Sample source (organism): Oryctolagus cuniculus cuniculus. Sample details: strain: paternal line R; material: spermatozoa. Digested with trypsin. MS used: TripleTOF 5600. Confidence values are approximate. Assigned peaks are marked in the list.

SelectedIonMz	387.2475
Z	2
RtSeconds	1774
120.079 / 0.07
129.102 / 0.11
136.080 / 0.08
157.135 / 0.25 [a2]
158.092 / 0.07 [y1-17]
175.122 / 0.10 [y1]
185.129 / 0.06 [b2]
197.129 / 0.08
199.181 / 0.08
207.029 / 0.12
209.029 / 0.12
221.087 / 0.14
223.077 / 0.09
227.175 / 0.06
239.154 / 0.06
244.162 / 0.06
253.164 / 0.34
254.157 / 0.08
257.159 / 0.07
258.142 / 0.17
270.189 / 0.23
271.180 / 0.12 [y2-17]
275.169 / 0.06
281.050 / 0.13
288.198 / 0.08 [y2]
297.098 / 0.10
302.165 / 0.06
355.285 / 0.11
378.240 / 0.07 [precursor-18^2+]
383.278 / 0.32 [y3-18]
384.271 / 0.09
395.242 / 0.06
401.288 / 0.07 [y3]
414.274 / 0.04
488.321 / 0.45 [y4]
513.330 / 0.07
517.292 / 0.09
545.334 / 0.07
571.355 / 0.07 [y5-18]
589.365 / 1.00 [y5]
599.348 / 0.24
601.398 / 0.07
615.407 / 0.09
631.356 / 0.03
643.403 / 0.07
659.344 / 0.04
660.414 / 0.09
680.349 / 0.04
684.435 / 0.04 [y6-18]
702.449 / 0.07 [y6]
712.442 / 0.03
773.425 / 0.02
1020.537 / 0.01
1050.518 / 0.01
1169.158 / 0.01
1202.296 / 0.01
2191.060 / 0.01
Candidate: ALTSLLR
Confidence in the match: 0.90
Other possibilities: AITSLLR (0.10)
PTMs: none
Elemental formula: C34H64N10O10
Theoretical neutral mass: 772.4807 Da
Share of listed intensity explained: 43%
Backbone bonds with an ion: 6 of 6
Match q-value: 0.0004
Residues whose order the peaks leave open: none